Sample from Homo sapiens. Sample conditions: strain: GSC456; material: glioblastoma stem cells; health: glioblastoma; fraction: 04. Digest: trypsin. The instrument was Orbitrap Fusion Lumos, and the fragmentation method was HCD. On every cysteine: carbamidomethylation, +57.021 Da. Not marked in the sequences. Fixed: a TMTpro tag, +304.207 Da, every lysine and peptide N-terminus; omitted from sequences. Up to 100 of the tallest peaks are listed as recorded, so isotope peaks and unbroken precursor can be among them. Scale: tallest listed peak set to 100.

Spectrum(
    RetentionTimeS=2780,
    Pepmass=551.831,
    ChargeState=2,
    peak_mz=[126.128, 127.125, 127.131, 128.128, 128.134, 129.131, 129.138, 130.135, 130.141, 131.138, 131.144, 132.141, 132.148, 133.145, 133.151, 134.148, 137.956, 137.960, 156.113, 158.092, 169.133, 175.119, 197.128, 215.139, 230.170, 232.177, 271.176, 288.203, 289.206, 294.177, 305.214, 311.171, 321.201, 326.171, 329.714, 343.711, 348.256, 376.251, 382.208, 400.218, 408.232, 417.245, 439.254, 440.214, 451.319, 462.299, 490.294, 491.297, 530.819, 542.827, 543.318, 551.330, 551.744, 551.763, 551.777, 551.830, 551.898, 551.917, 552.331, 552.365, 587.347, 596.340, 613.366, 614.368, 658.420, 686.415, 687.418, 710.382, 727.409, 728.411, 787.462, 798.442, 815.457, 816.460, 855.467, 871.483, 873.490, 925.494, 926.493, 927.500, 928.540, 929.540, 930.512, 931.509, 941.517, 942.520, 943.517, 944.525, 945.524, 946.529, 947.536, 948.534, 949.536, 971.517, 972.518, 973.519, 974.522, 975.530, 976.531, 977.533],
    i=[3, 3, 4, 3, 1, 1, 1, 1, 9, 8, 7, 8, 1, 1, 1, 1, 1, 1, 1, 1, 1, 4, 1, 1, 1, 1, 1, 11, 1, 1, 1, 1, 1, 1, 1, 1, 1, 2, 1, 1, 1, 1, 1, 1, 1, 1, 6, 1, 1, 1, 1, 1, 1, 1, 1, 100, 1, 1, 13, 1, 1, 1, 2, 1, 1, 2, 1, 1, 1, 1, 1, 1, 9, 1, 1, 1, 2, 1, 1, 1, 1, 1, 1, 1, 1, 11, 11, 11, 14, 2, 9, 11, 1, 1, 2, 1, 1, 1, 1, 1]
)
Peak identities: 175.119 y1; 288.203 y2; 417.245 y3; 613.366 y5; 727.409 y6; 376.251 b1; 490.294 b2; 587.347 b3; 686.415 b4; 815.457 b5; 928.540 b6; 158.092 y1-NH3; 271.176 y2-NH3; 400.218 y3-NH3; 596.340 y5-NH3; 710.382 y6-NH3; 348.256 a1; 462.299 a2; 658.420 a4; 787.462 a5; 542.827 precursor-H2O^2+; 543.318 precursor-NH3^2+; 551.830 precursor^2+; 311.171 int. NPV; 326.171 int. PVE; 439.254 int. PVEI; 440.214 int. NPVE; 305.214 intact tag; 126.128 reporter ion; 127.125 reporter ion; 127.131 reporter ion; 128.128 reporter ion; 128.134 reporter ion; 129.131 reporter ion; 129.138 reporter ion; 130.135 reporter ion; 130.141 reporter ion; 131.138 reporter ion; 131.144 reporter ion; 132.141 reporter ion; 132.148 reporter ion; 133.145 reporter ion; 133.151 reporter ion; 134.148 reporter ion; 289.206 y2 13C; 491.297 b2 13C; 552.331 precursor^2+ 13C; 614.368 y5 13C; 687.418 b4 13C; 728.411 y6 13C; 816.460 b5 13C; 929.540 b6 13C
What it could be: {"ANPVEIR": "very high, 99%"}
Calculated mass: 1101.6467 Da | Explained intensity: 69% | Bonds covered: 6 of 6 | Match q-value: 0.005 | Protein match: 60 kDa heat shock protein, mitochondrial (HSPD1, P10809) | Location: 135-141 | Cleavage: one end was not made by the enzyme | Residues the ladder does not order: none